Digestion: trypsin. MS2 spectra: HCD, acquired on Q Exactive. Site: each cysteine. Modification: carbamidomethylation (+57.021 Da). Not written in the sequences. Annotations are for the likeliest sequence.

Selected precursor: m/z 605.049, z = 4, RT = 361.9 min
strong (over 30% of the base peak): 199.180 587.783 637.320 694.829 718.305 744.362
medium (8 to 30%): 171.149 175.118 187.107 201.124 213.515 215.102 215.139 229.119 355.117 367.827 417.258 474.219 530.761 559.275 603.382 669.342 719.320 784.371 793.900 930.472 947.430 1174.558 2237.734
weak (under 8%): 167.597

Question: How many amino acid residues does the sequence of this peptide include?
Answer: Peptide length = 21 residues.

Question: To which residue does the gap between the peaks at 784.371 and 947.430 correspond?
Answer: gap=163.059; residue=tyrosine (Y); residue mass=163.063

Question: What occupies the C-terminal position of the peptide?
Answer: Arginine, i.e. R.

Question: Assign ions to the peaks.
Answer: 587.783 y10 2+; 694.829 y12 2+; 744.362 y13 2+; 637.320 y11 2+; 718.305 b6; 199.180 a2; 187.107 VD-CO internal; 669.342 y5; 559.275 y9 2+; 474.219 y7 2+; 175.118 y1; 215.102 VD internal; 947.430 y7; 784.371 y6; 930.472 b8; 530.761 y8 2+; 793.900 y14 2+; 417.258 y3; 1174.558 y10; 229.119 LD internal; 201.124 LD-CO internal

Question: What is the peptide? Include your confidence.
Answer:
1. LLDTCDIVVDVGGIYDHDKNR, very strong, 99%

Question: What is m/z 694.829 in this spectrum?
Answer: The m/z 694.829 peak is y12 2+, meaning the last 12 residues (DVGGIYDHDKNR), charge 2+.

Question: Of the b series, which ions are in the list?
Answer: b6 and b8.

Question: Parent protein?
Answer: Uncharacterized protein (TRIADDRAFT_52107, B3RLS8, Trichoplax adhaerens), residues 54 to 74.

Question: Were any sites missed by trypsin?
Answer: Number missed: 1, directly after K19.